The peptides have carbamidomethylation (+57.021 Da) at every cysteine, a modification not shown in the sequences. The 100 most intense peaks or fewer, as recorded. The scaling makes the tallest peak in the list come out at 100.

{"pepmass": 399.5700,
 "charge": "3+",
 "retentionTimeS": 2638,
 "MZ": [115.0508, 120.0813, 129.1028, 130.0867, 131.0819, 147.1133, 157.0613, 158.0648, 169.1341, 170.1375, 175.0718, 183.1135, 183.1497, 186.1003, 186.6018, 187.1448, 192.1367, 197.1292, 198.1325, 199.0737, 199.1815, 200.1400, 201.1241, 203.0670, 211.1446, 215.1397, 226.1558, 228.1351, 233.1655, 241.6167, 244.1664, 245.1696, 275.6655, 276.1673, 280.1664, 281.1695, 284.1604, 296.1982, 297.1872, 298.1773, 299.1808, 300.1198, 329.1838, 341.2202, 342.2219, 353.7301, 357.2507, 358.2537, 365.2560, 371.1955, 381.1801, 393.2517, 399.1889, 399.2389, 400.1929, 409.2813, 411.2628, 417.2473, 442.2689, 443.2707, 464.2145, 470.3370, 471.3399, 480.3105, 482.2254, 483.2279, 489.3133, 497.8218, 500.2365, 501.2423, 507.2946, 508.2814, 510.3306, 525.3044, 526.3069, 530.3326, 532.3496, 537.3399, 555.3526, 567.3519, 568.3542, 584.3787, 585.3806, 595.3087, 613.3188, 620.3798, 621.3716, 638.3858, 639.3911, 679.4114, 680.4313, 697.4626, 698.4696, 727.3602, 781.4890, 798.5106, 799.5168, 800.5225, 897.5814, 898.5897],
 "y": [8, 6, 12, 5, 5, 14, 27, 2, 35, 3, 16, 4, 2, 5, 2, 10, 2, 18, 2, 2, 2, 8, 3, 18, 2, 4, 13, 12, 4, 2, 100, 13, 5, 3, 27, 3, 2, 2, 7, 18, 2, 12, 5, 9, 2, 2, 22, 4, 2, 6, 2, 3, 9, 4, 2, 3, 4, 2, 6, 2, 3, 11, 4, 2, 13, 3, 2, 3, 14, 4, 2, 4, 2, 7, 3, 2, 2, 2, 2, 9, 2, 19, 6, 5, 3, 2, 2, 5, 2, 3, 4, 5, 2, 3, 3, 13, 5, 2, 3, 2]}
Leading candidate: SDPVTLNLLPK
How sure: very high
Could also be: n/a
Modifications: none
Calculated mass: 1195.6812 Da
Bond coverage: 9 of 10
Residues the ladder does not order: S1-D2
Assignments:
- 244.1664: y2
- 169.1341: int(PV-CO)
- 280.1664: int(PVT-H2O)
- 357.2507: y3
- 584.3787: y5
- 197.1292: int(PV)
- 203.0670: b2
- 298.1773: int(PVT)
- 175.0718: a2
- 500.2365: b5
- 147.1133: y1
- 226.1558: y2-H2O
- 798.5106: y7
- 245.1696: y2 isotope
- 482.2254: b5-H2O
- 228.1351: int(LN)
- 300.1198: b3
- 129.1028: y1-H2O
- 470.3370: y4
- 187.1448: int(TL-CO)
- 341.2202: int(LNL)
- 567.3519: y5-NH3
- 200.1400: int(LN-CO)
- 525.3044: int(PVTLN)
- 585.3806: y5 isotope
- 442.2689: int(TLNL)
- 697.4626: y6
- 799.5168: y7 isotope
- 329.1838: int(TLN)
- 130.0867: y1-NH3
- 595.3087: b6-H2O
- 638.3858: int(PVTLNL)
- 501.2423: b5 isotope
- 680.4313: y6-NH3
- 411.2628: int(PVTL)
- 183.1135: int(VT-H2O)
- 215.1397: int(TL)
- 471.3399: y4 isotope
- 358.2537: y3 isotope
- 897.5814: y8
- 483.2279: b5-H2O isotope
- 170.1375: int(PV-CO) isotope
- 281.1695: int(PVT-H2O) isotope
- 201.1241: int(VT)
- 613.3188: b6
- 497.8218: y9^2+
- 727.3602: b7
- 781.4890: y7-NH3
- 526.3069: int(PVTLN) isotope
- 639.3911: int(PVTLNL) isotope
- 211.1446: int(LP)
- 568.3542: y5-NH3 isotope
- 698.4696: y6 isotope
- 198.1325: int(PV) isotope
- 898.5897: y8 isotope
- 299.1808: int(PVT) isotope
- 183.1497: int(LP-CO)
- 381.1801: b4-H2O
- 800.5225: y7 2nd isotope
- 342.2219: int(LNL) isotope
- 443.2707: int(TLNL) isotope

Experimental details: Material from Homo sapiens was analysed. Proteins were digested with trypsin. MS/MS fragmentation: HCD.